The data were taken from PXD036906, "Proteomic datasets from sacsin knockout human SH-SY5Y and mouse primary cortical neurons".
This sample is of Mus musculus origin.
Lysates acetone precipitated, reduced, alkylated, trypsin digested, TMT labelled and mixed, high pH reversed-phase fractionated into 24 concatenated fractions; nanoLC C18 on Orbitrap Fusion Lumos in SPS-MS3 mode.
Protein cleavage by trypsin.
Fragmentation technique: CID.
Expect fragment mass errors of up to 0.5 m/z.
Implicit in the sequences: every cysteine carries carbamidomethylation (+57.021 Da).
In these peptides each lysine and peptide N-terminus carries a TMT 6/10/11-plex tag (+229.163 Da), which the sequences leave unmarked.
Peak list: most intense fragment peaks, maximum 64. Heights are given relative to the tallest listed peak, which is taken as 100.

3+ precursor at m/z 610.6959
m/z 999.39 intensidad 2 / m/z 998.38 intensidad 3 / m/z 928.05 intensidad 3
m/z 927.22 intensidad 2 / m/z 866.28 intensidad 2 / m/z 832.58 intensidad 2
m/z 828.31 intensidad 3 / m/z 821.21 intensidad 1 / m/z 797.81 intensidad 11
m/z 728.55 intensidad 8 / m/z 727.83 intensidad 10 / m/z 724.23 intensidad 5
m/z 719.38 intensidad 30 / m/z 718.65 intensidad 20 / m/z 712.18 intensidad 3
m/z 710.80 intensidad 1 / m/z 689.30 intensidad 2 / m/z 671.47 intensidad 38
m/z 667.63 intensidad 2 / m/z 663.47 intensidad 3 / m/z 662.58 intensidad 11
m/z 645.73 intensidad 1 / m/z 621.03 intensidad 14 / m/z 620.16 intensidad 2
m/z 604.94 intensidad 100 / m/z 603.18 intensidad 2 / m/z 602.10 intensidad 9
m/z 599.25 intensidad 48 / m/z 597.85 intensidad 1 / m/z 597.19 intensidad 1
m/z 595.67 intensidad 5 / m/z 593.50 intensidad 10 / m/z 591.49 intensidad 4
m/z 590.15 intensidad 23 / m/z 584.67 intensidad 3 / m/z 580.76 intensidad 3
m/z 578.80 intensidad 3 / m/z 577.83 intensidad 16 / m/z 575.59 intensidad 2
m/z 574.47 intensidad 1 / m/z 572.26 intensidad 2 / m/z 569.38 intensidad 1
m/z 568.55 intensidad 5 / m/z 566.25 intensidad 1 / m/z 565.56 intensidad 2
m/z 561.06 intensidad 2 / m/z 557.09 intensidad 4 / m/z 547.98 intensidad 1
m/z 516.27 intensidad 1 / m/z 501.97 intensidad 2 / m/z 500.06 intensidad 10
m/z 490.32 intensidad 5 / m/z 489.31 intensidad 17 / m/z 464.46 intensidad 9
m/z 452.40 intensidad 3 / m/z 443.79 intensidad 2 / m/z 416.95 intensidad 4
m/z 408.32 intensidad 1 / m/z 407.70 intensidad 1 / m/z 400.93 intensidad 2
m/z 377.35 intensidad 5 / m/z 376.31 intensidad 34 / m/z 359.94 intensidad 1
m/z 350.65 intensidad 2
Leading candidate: LQDLEVANQTLK
Estimated probability: 0.99
Monoisotopic mass: 1829.0664 Da | Precursor mass error: -0.3 ppm | Explained intensity: 59% | Bond coverage: 7 of 11 | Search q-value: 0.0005 | Species: Mus musculus | Observed mass: 1829.066 Da | Order taken from the database: L1-E5
Explained peaks: 376.31 -> y1 | 377.35 -> y1 isotope | 416.95 -> y5(2+) | 452.40 -> y6(2+) | 464.46 -> b6(2+) | 489.31 -> y2 | 490.32 -> y2 isotope | 500.06 -> b7(2+) | 501.97 -> y7(2+) | 590.15 -> y3 | 604.94 -> precursor-H2O(3+) | 621.03 -> b9(2+) | 662.58 -> b10-H2O(2+) | 671.47 -> b10(2+) | 718.65 -> y4 | 727.83 -> b11(2+) | 828.31 -> b5 | 832.58 -> y5